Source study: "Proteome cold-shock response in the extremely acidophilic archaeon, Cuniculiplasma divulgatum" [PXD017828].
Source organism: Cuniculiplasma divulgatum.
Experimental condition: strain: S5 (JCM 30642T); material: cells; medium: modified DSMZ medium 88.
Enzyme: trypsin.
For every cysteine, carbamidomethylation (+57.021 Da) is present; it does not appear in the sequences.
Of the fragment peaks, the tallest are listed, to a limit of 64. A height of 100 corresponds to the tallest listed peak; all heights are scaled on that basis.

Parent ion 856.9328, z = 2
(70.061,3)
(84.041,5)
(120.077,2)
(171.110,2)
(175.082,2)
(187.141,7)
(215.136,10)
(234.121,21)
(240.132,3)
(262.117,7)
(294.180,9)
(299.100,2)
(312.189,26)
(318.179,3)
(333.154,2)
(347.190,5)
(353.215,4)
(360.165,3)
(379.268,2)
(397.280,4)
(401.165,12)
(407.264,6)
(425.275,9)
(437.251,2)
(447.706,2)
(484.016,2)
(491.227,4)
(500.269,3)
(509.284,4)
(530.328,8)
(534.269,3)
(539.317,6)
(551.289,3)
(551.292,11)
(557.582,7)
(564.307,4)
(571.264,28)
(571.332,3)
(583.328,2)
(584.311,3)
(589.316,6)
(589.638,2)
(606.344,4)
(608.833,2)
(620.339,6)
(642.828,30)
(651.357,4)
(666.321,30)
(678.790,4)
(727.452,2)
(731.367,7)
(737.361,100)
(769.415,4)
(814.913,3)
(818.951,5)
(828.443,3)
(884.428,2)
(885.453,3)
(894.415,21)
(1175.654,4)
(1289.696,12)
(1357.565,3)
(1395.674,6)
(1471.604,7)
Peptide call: KIVEEDTEYLATSSK, 0.60
Measured neutral mass: 1711.851 Da
What each peak is:
589.316 → y6-NH3
606.344 → y6
731.367 → b13-H2O²⁺
769.415 → y7